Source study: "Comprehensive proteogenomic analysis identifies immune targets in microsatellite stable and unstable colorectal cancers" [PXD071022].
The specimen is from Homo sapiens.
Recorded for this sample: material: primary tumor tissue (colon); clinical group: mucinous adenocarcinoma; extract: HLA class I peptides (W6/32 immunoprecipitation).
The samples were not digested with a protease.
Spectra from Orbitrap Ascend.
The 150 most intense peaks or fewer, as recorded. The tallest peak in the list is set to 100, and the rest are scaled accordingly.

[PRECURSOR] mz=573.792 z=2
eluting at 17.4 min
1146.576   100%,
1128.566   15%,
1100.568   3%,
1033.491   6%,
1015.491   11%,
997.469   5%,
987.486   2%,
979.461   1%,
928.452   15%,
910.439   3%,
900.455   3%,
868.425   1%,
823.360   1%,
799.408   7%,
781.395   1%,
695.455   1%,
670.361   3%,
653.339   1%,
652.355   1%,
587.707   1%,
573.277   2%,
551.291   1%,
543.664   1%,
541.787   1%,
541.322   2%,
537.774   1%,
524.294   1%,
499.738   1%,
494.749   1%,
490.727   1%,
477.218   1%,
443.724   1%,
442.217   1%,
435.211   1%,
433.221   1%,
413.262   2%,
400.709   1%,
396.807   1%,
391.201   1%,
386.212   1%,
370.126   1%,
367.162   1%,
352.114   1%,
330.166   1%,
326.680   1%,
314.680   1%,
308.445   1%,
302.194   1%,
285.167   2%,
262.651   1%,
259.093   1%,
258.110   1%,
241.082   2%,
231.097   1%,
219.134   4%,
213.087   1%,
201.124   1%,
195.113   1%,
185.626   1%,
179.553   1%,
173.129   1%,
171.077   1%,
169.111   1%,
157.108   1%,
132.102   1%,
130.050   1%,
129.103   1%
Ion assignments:
132.102: y1 +L
219.134: y2 +S
477.218: y4 +EE
285.167: b2 +RQ
413.262: b3 +K
541.322: b4 +Q
670.361: b5 +E
799.408: b6 +E
928.452: b7 +E
1015.491: b8 +S
201.124: y2-H2O
330.166: y3-H2O
524.294: b4-NH3
262.651: b4-NH3 2+
652.355: b5-H2O
653.339: b5-NH3
326.680: b5-H2O 2+
781.395: b6-H2O
391.201: b6-H2O 2+
910.439: b7-H2O
997.469: b8-H2O
900.455: a7
987.486: a8
1146.576: prec
Leading candidate: RQKQEEESL - 99%
Modified residues: none; Explained intensity: 78%; Cleavages seen: 7 of 8; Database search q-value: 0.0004; Organism: Homo sapiens; Precursor neutral mass: 1145.569 Da; Order not shown by the fragments: R1-Q2